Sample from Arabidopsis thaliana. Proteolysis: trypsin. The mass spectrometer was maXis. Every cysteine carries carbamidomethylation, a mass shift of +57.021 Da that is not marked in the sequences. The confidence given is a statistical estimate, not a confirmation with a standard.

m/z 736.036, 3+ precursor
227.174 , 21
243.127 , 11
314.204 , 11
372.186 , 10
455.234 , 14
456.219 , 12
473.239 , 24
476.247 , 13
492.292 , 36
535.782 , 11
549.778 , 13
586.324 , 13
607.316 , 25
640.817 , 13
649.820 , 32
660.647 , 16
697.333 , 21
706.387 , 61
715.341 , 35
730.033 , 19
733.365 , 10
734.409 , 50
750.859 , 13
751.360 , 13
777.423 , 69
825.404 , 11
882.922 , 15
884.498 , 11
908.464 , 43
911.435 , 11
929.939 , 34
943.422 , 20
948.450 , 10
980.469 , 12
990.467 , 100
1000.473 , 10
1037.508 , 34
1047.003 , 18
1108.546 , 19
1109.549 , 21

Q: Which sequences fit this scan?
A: ILSQDKEHFAEMAVDAVFR - very high

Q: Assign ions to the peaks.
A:
ion	m/z
b2	227.174
b3	314.204
int QDK	372.186
b8^2	476.247
y4	492.292
b9^2	549.778
y5	607.316
b11-18^2	640.817
b11^2	649.820
y17^3	660.647
y6	706.387
b12^2	715.341
p-18^3	730.033
b13^2	750.859
b13^2+i	751.360
y7	777.423
y14^2	825.404
y15^2	882.922
y8	908.464
y17^2	990.467
y9	1037.508
y18^2	1047.003
y10	1108.546
y10+i	1109.549